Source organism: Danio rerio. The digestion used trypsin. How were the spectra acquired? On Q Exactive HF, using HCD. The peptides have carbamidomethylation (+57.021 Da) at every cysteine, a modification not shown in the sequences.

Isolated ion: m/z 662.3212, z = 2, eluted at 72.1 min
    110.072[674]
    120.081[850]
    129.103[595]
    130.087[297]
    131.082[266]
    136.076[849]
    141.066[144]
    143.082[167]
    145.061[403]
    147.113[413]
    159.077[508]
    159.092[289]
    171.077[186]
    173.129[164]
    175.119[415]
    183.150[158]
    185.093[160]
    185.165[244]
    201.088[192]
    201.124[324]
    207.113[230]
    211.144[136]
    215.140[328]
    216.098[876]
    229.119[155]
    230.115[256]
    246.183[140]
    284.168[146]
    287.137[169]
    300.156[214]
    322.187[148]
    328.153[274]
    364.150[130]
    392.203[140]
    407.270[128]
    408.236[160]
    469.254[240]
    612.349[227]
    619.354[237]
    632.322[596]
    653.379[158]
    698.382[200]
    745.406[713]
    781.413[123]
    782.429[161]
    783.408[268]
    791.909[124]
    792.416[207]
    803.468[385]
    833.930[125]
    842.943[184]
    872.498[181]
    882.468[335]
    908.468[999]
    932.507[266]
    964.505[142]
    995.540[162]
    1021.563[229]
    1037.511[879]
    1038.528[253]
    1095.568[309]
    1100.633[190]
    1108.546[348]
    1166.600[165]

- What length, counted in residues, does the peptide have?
  It contains 11 residues.

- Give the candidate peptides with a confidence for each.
  SGAAEYLYFFR [high]

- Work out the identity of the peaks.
  imm. F at 120.081, imm. Y at 136.076, b2 at 145.061, y1 at 175.119, b3 at 216.098, b4 at 287.137, y2 at 322.187, int. AEY at 364.150, y3 at 469.254, y4 at 632.322, y5 at 745.406, y6 at 908.468, y7 at 1037.511, y8 at 1108.546

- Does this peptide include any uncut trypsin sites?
  None present.

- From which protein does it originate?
  Eukaryotic translation initiation factor 3 subunit E-A (eif3ea, Q6DRI1), residues 146 to 156; it is shared, with other genes numbering 1.

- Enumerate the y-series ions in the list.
  y1, y2, y3, y4, y5, y6, y7 and y8.